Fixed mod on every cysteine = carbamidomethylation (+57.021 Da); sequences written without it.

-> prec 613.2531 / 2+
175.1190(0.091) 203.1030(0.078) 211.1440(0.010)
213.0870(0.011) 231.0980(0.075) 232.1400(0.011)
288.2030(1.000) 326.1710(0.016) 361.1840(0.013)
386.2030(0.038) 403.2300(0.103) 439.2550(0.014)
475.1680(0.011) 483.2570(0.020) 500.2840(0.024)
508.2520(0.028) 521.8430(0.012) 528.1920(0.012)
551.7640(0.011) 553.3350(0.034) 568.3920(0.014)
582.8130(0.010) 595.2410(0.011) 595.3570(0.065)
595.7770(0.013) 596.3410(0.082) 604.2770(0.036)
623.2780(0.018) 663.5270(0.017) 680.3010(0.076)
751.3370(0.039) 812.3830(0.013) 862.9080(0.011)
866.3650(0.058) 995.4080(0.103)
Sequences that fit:
#1 TEEDAGDFEGR, probability 0.99
Modified residues: none; Elemental formula: C49H72N14O23; Calculated monoisotopic mass: 1224.4895 Da; Mass error: +1.8 ppm; Protein's organism: Toxoplasma gondii; Measured neutral mass: 1224.492 Da; Stretches of unproven order: T1-E2
Fragment matches:
995.41  y9
175.12  y1
203.10  a2
680.30  y6
231.10  b2
866.37  y8
751.34  y7
508.25  y4
623.28  y5
361.18  y3
528.19  b5-H2O
232.14  y2
475.17  b4
213.09  b2-H2O

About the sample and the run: Organism of origin: Toxoplasma gondii ME49. Sample details: extract: streptavidin enrichment of biotinylated proteins, in-gel tryptic digest. Digestion of the proteins employed trypsin.